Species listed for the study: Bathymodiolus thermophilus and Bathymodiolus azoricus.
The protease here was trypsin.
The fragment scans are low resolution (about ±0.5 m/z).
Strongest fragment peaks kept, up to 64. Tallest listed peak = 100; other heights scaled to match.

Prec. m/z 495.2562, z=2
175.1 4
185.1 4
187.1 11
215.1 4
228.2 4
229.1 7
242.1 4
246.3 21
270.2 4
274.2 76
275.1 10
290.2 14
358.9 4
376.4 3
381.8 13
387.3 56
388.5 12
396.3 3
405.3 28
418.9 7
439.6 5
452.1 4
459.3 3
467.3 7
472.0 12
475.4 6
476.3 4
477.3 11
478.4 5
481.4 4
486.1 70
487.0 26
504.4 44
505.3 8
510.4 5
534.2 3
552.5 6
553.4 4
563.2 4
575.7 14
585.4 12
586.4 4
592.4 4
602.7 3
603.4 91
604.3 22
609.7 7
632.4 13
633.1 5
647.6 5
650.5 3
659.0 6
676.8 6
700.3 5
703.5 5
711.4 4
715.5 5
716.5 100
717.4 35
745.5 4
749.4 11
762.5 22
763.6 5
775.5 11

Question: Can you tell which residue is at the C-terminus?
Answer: It is arginine (R).

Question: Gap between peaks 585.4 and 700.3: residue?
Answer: Taking the difference yields 114.9, in agreement with aspartate (D), residue mass 115.0.

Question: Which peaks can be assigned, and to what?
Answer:
y2 +DR: 290.2
y3 +D: 405.3
y4 +V: 504.4
y5 +V: 603.4
y6 +I: 716.5
b2 +SW: 274.2
b3 +I: 387.3
b5 +VV: 585.4
b6 +D: 700.3
a2: 246.3
prec-H2O^2: 486.1
b3+i: 388.5
y4+i: 505.3
y5+i: 604.3
y6+i: 717.4

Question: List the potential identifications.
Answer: SWIVVDDR (confidence 0.99)

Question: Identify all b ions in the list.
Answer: b2, b3, b5 and b6.

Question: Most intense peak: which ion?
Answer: m/z 716.5 is due to y6, that is, the last 6 residues (IVVDDR), charge 1+.